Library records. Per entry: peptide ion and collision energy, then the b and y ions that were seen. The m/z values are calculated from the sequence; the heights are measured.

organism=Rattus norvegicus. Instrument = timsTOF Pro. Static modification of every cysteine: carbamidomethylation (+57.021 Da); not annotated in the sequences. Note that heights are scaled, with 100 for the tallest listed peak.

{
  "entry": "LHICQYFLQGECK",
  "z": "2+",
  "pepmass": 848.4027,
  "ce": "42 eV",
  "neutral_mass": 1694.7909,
  "masses": [251.150,307.143,364.234,493.208,524.265,815.387,881.419,962.455,1044.482,1075.539,1203.598,1260.619,1332.571,1389.662,1445.655],
  "heights": [86,50,52,100,52,54,49,32,28,41,39,42,28,37,46],
  "ion": ["b2","y2","b3","y4","b4","b6","y7","b7","y8","b8","b9","b10","y10","b11","y11"]
}

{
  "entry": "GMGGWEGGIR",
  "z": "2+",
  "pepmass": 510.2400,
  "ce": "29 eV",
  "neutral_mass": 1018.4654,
  "masses": [345.224,402.246,531.289,717.368,774.389,831.411],
  "heights": [68,79,75,100,29,95],
  "ion": ["y3","y4","y5","y6","y7","y8"]
}

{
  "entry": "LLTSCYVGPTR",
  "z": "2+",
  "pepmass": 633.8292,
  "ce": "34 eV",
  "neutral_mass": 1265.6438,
  "masses": [227.175,430.241,529.309,575.286,692.373,852.403,939.435,1040.483],
  "heights": [78,64,100,78,94,77,77,64],
  "ion": ["b2","y4","y5","b5","y6","y7","y8","y9"]
}

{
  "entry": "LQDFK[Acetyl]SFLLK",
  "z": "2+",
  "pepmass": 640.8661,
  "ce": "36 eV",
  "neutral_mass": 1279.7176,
  "masses": [242.150,260.197,357.177,373.281,504.245,520.349,607.381,674.351,761.383,777.487,908.451,924.555,1021.535,1039.582,1134.619,1167.641],
  "heights": [35,19,54,30,9,33,70,21,10,58,14,44,15,100,11,26],
  "ion": ["b2","y2","b3","y3","b4","y4","y5","b5","b6","y6","b7","y7","b8","y8","b9","y9"]
}

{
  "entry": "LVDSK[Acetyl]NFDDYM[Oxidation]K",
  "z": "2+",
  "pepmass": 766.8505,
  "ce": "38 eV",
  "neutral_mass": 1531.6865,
  "masses": [294.148,328.187,415.219,457.212,572.238,585.324,687.265,699.367,834.334,846.436,948.377,961.463,1076.490,1118.482,1205.514,1239.553,1320.541,1419.610],
  "heights": [100,75,92,78,59,88,76,61,26,66,61,56,46,28,22,53,33,26],
  "ion": ["y2","b3","b4","y3","y4","b5","y5","b6","y6","b7","y7","b8","b9","y8","y9","b10","y10","y11"]
}

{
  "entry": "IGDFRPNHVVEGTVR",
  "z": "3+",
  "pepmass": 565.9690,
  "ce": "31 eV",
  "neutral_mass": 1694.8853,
  "masses": [469.236,518.770,561.299,632.349,660.367,705.884,759.436,763.397,791.908,800.405,937.464,1107.591],
  "heights": [65,98,63,75,100,53,77,77,55,46,17,34],
  "ion": ["b8++","b9++","y5","y11++","y6","y12++","y7","y13++","y14++","b7","b8","y10"]
}

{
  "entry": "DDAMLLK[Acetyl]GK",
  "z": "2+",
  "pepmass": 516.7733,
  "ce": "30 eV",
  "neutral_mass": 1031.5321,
  "masses": [204.134,231.061,302.098,374.240,433.139,487.324,546.223,600.408,659.307,731.448,802.486,917.512],
  "heights": [57,36,100,58,12,43,23,96,31,44,48,29],
  "ion": ["y2","b2","b3","y3","b4","y4","b5","y5","b6","y6","y7","y8"]
}

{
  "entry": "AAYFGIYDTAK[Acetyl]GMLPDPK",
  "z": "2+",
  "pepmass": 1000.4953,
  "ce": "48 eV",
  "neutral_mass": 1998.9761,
  "masses": [244.166,306.145,359.193,453.213,456.245,510.235,569.329,623.319,700.370,757.391,786.382,901.409,927.497,998.534,1002.457,1073.494,1099.582,1214.609,1243.599,1300.621,1377.672,1431.661,1490.756,1547.777,1694.846],
  "heights": [40,46,13,16,100,61,52,68,21,48,12,7,50,17,13,13,4,26,12,12,15,6,8,5,9],
  "ion": ["y2","b3","y3","b4","y4","b5","y5","b6","y6","y7","b7","b8","y8","y9","b9","b10","y10","y11","b11","b12","y12","b13","y13","y14","y15"]
}

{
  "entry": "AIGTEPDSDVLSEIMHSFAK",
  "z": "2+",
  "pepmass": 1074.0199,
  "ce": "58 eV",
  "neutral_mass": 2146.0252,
  "masses": [452.250,472.240,569.293,589.309,684.320,720.350,833.434,886.379,962.476,985.447,1049.508,1098.531,1162.593,1261.661,1675.800],
  "heights": [63,16,30,54,100,41,46,41,46,15,27,17,61,46,16],
  "ion": ["y4","b5","b6","y5","b7","y6","y7","b9","y8","b10","y9","b11","y10","y11","y15"]
}

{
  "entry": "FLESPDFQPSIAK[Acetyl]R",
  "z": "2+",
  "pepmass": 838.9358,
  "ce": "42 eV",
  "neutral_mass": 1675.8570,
  "masses": [261.160,345.224,390.202,416.262,477.234,529.346,574.287,616.378,689.314,713.430,836.383,841.489,964.441,988.557,1061.494,1103.584,1200.637,1287.669,1416.712,1529.796],
  "heights": [38,26,42,11,51,29,29,33,45,100,26,29,61,25,14,16,34,26,10,20],
  "ion": ["b2","y2","b3","y3","b4","y4","b5","y5","b6","y6","b7","y7","b8","y8","b9","y9","y10","y11","y12","y13"]
}

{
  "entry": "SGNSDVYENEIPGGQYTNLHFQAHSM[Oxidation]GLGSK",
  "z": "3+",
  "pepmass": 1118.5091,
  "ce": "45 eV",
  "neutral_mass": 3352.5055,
  "masses": [560.231,658.314,723.294,852.337,966.380,1073.510,1088.483,1130.052,1194.574,1208.507,1447.182],
  "heights": [59,12,76,46,65,100,90,84,84,23,52],
  "ion": ["b6","y12++","b7","b8","b9","y20++","b20++","y21++","y22++","b11","y26++"]
}

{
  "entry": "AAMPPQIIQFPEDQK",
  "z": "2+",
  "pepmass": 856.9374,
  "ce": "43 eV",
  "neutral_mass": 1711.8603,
  "masses": [274.122,519.241,616.294,709.370,763.362,822.454,891.421,950.513,1004.505,1097.581,1117.589,1245.647,1342.700,1439.753],
  "heights": [99,88,46,44,29,78,36,49,10,50,100,45,74,43],
  "ion": ["b3","y4","y5","b7","y6","b8","y7","b9","y8","b10","y9","y10","y11","y12"]
}